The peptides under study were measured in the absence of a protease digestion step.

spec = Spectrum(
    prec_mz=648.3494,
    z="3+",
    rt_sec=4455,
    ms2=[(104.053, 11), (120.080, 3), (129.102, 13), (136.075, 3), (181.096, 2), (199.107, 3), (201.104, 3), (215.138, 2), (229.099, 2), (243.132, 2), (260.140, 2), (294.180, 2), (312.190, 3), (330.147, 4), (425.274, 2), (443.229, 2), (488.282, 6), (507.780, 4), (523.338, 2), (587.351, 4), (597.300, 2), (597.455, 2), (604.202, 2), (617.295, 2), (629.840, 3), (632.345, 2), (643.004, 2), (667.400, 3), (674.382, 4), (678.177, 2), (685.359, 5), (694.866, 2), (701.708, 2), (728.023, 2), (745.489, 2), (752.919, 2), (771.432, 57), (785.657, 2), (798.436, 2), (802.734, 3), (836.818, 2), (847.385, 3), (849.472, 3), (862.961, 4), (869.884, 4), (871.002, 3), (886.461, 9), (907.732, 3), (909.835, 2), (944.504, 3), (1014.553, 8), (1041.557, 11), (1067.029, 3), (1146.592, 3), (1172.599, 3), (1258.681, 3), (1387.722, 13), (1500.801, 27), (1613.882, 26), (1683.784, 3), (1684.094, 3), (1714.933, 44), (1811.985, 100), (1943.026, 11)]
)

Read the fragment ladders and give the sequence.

For precursor m/z 648.3494 and charge 3+: neutral mass 1942.026 Da.

y series, C-terminal residue first, counted from water plus a proton (19.018):
y? 488.282: +469.264 = an unassigned stretch
y? 587.351: +99.069 = V
y? 674.382: +87.031 = S
y? 771.432: +97.050 = P
y? 886.461: +115.029 = D
y? 1014.553: +128.092 = K
y? 1258.681: +244.128 = a gap, perhaps F + P, or L/I + M
y? 1387.722: +129.041 = E
y? 1500.801: +113.079 = L/I
y? 1613.882: +113.081 = L/I
y? 1714.933: +101.051 = T
y? 1811.985: +97.052 = P
MH+ minus the last y ion: 131.05 = M

Start at 1.007 (a proton) and follow the b series from the N-terminus:
b2 229.099: +228.092 = a gap, perhaps D + L/I, or E + V, or M + P, or N + N
b3 330.147: +101.048 = T
b4 443.229: +113.082 = L/I
b6 685.359: +242.130 = a gap, perhaps E + L/I, or K + N
b7 798.436: +113.077 = L/I
b? 1172.599: +374.163 = an unassigned stretch

Given the precursor mass, the b ion at 798.436 and the y ion at 1014.553 break bonds that are 131.05 apart: M

These singly charged ions give only part of the sequence: MPTLLELMKDPSV[469.264]. I and L are not distinguished.

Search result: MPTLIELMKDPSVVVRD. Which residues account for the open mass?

The gap of 469.264 is VVRD, calculated 469.265.
Total: 1942.027 Da calculated, 1942.026 Da from the precursor.

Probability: 99%
Peak labels: 488.28 is y4, 587.35 is y5, 294.18 is y5++, 674.38 is y6, 771.43 is y7, 886.46 is y8, 1014.55 is y9, 507.78 is y9++, 1258.68 is y11, 629.84 is y11++, 1387.72 is y12, 1500.80 is y13, 1613.88 is y14, 1714.93 is y15, 1811.99 is y16, 229.10 is b2, 330.15 is b3, 443.23 is b4, 685.36 is b6, 798.44 is b7, 1172.60 is b10, 201.10 is a2, 1943.03 is p, 181.10 is internal-PT-H2O, 199.11 is internal-PT, 215.14 is internal-TL, 243.13 is internal-IE, 260.14 is internal-MK, 312.19 is internal-PTL, 425.27 is internal-PTLI, 667.40 is internal-PTLIEL, 104.05 is imm(M)